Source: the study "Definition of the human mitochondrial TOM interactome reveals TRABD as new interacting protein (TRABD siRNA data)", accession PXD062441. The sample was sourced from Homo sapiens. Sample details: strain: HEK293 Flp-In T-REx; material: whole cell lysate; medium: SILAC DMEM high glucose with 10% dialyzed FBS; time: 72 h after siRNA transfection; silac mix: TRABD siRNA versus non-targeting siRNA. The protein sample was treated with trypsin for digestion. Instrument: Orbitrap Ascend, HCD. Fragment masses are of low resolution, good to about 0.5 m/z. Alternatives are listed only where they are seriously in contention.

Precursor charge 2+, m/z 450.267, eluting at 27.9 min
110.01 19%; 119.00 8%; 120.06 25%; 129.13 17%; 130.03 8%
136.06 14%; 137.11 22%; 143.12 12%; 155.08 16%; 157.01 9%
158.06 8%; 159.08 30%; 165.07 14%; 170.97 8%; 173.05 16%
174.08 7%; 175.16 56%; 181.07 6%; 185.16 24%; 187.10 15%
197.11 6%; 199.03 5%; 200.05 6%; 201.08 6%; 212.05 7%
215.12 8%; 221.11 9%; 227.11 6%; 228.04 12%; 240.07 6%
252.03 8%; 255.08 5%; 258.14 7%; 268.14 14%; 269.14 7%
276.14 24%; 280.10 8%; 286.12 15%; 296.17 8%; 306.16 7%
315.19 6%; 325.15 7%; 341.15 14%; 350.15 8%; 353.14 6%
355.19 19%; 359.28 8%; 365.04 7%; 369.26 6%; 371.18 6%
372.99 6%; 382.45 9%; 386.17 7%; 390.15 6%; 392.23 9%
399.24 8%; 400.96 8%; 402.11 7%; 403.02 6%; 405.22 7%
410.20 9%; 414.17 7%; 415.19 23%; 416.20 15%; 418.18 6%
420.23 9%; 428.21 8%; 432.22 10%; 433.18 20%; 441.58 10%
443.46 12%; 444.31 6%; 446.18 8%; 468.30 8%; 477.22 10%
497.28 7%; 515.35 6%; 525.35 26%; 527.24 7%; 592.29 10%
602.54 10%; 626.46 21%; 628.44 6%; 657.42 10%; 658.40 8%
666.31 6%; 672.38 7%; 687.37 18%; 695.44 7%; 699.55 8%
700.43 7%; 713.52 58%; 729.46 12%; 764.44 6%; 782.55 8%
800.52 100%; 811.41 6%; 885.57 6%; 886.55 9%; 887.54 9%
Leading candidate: VSSTGLSLK[Label:13C(6)15N(2)]
ID confidence: confident, 99%
PTMs: a heavy SILAC label on K9
Formula: C32[13C]6H70N8[15N]2O14
Monoisotopic mass: 898.5215 Da
Explained intensity: 31%
Backbone bonds with an ion: 8 of 8
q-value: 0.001
Source protein: Alpha-internexin (INA, Q16352)
Protein positions: 439-447
Species: Homo sapiens
Peak labels: 155.08 -> y1 | 268.14 -> y2 | 355.19 -> y3 | 468.30 -> y4 | 525.35 -> y5 | 626.46 -> y6 | 713.52 -> y7 | 800.52 -> y8 | 187.10 -> b2 | 432.22 -> b5 | 137.11 -> y1-H2O | 695.44 -> y7-H2O | 782.55 -> y8-H2O | 414.17 -> b5-H2O | 527.24 -> b6-H2O | 159.08 -> a2 | 441.58 -> precursor-H2O²⁺